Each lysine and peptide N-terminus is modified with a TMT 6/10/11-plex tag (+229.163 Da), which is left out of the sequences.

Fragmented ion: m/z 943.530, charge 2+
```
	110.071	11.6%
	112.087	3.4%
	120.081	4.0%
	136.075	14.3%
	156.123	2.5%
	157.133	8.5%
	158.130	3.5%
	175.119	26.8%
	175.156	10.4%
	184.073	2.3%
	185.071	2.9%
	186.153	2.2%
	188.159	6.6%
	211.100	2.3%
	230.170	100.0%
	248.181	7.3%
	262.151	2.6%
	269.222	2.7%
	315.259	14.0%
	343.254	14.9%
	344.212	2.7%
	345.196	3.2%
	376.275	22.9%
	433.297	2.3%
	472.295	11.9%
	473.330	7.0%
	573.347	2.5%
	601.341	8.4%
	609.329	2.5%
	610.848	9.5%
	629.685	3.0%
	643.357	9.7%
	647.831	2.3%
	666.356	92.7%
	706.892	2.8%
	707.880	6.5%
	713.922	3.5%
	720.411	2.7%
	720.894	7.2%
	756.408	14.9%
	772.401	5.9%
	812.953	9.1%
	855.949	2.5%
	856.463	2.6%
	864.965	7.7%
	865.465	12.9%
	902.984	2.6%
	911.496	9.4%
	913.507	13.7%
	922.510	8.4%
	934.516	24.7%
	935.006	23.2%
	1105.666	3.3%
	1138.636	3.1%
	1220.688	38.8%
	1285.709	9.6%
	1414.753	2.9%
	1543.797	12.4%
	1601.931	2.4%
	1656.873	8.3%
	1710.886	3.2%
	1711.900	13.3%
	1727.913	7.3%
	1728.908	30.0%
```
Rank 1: IEEFKDGYALSR
Confidence in the match: 0.99
Elemental formula: C80[13C]8H138N18[15N]2O25
Intensity explained: 67%
Backbone bonds with an ion: 11 of 11
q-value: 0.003
Taxon: Plasmodium falciparum
Residues the ladder does not order: none
Peak assignments:
* 230.170 = intact tag
* 666.356 = y6+
* 1220.688 = b6+
* 175.119 = y1+
* 934.516 = parent-H2O++
* 935.006 = parent-NH3++
* 756.408 = b9++
* 343.254 = b1+
* 136.075 = Imm-Y
* 315.259 = a1+
* 1543.797 = y11+
* 472.295 = b2+
* 643.357 = y9++
* 1285.709 = y9+
* 610.848 = b6++
* 812.953 = b10++
* 601.341 = b3+
* 720.894 = b8++
* 707.880 = y10++
* 772.401 = y11++
* 120.081 = Imm-F
* 112.087 = Imm-R-NH3
* 1105.666 = b5+
* 1138.636 = y8+
* 1414.753 = y10+
* 262.151 = y2+
* 856.463 = b11++
* 573.347 = a3+
* 609.329 = y5+

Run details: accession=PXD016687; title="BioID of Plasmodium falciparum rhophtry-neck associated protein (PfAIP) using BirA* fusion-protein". The sample under study is from Plasmodium falciparum. The study characterises the rhoptry protein ARO and its interacting protein AIP in Plasmodium falciparum and their role in red blood cell invasion. Proximity biotinylation (DiQ-BioID) was used: parasites expressing PfAIP-2xFKBP-GFP and a mCherry-FRB-BirA* ligase were split into rapalog-treated and untreated cultures, biotinylated proteins were enriched and compared by TMT labelling. Schizont-stage infected erythrocytes purified, lysed; streptavidin pull-down of biotinylated proteins, on-bead trypsin digestion, TMT6plex labelling and pooling; nanoLC C18 (HSS T3), Q Exactive Plus, positive DDA. Sample conditions: material: schizont-infected erythrocytes; genotype: PfAIP-2xFKBP-GFP with mCherry-FRB-BirA* ligase; extract: streptavidin enrichment of biotinylated proteins; method: TMT labelling, nanoLC-MS/MS Q Exactive Plus, positive DDA; mixed samples: rapalog-treated and untreated. Enzyme: trypsin.